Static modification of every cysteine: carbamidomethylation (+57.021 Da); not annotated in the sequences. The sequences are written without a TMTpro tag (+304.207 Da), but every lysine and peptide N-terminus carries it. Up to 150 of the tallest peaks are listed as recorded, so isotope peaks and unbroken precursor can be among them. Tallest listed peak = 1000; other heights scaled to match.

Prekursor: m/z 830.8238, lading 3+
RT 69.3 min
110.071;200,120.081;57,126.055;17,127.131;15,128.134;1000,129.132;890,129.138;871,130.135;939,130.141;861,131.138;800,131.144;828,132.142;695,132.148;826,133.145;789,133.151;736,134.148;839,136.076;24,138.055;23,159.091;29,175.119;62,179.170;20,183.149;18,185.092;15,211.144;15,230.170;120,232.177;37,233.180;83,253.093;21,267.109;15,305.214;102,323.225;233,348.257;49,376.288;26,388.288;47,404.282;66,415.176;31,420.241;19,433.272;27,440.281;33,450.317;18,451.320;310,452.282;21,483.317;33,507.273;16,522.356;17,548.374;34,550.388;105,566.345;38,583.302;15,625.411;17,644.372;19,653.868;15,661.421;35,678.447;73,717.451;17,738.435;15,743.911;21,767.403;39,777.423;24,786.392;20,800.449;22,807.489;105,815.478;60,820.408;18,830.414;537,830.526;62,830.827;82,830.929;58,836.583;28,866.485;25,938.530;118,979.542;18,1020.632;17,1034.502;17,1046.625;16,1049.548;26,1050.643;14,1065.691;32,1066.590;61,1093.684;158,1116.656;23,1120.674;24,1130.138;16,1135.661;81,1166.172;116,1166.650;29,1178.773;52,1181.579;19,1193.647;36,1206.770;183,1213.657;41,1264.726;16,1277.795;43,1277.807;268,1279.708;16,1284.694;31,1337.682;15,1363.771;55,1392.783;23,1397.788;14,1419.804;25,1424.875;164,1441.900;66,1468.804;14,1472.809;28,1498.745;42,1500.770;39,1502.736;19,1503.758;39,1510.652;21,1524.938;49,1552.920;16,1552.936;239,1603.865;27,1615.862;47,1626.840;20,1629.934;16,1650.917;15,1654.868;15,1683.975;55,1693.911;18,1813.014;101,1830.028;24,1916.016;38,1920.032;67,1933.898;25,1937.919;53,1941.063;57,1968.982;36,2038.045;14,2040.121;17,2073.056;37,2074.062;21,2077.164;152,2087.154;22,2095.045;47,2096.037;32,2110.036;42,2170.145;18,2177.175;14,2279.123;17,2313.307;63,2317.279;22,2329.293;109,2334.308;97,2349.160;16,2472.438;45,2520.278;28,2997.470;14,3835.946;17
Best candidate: VKEQLAFQMEQVK (confidence 99%)
Mods: only the fixed ones
Formula: C94[13C]21H191N21[15N]6O30S
Calculated monoisotopic mass: 2489.4498 Da
Mass error: -0.1 ppm
Bonds covered: 12 of 12
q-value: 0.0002
Neutral mass: 2489.450 Da
Order not fixed by the main ion series: none
Identified fragments: 451.32 y_1 | 550.39 y_2 | 678.45 y_3 | 807.49 y_4 | 938.53 y_5 | 1066.59 y_6 | 1213.66 y_7 | 1284.69 y_8 | 1397.79 y_9 | 1654.87 y_11 | 404.28 b_1 | 836.58 b_2 | 483.32 b_3++ | 1093.68 b_4 | 1206.77 b_5 | 1277.81 b_6 | 1424.88 b_7 | 1552.94 b_8 | 1683.98 b_9 | 1813.01 b_10 | 1941.06 b_11 | 661.42 y_3-NH3 | 376.29 a_1 | 1065.69 a_4 | 1178.77 a_5 | 1524.94 a_8 | 830.83 precursor+++ | 120.08 Imm-F | 305.21 tag ion | 127.13 reporter | 128.13 reporter | 129.13 reporter | 129.14 reporter | 130.14 reporter | 130.14 reporter | 131.14 reporter | 131.14 reporter | 132.14 reporter | 132.15 reporter | 133.15 reporter | 133.15 reporter | 134.15 reporter

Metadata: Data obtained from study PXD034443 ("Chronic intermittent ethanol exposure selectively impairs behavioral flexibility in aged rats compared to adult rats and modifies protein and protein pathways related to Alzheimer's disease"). Biological source: Rattus norvegicus. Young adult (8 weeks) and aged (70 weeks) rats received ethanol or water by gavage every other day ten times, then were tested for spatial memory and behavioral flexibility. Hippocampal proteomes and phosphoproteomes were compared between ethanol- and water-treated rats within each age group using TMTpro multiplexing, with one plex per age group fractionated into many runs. Peptides were produced with trypsin as the protease. Instrument used: Q Exactive HF.